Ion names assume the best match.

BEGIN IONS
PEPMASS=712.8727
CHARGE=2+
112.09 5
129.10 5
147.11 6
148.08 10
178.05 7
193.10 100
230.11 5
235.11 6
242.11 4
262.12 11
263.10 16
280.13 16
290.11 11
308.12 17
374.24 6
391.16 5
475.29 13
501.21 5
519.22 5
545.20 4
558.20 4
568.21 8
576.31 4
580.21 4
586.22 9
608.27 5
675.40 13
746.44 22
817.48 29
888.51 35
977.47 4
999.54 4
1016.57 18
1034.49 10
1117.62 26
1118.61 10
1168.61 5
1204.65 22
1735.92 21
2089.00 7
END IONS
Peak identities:
* 129.10 = y1-H2O
* 147.11 = y1
* 193.10 = a1
* 230.11 = int TQ
* 280.13 = a2
* 290.11 = b2-H2O
* 308.12 = b2
* 374.24 = y3
* 391.16 = b3-H2O
* 475.29 = y4
* 519.22 = b4-H2O
* 608.27 = b5
* 675.40 = y6
* 746.44 = y7
* 817.48 = y8
* 888.51 = y9
* 999.54 = y10-NH3
* 1016.57 = y10
* 1034.49 = b10-NH3
* 1117.62 = y11
* 1204.65 = y12
Call: (cam)-YSTQAAASITNIK
Confidence in the match: 0.85
Mods: carbamidomethylation on the N-terminus
Chemical formula: C61H101N17O22
Theoretical neutral mass: 1423.7307 Da
Precursor error: +0.1 ppm
Share of listed intensity explained: 73%
Bonds covered: 10 of 12
Organism: Flavobacterium johnsoniae
Precursor neutral mass: 1423.731 Da
Residues the ladder does not order: S8-I9, N11-I12

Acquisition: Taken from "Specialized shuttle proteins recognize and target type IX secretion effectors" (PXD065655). The sample originates from Flavobacterium johnsoniae. The sample: strain: CJ1827 (streptomycin-resistant derivative of ATCC 17061); material: cell lysate; medium: Casitone Yeast Extract (CYE); extract: anti-GFP co-immunoprecipitation after DSSO cross-linking. The digest was prepared with trypsin. Spectrometer: Q Exactive Plus. Multiply charged fragments may be listed at their singly charged m/z, since the data were charge-deconvoluted.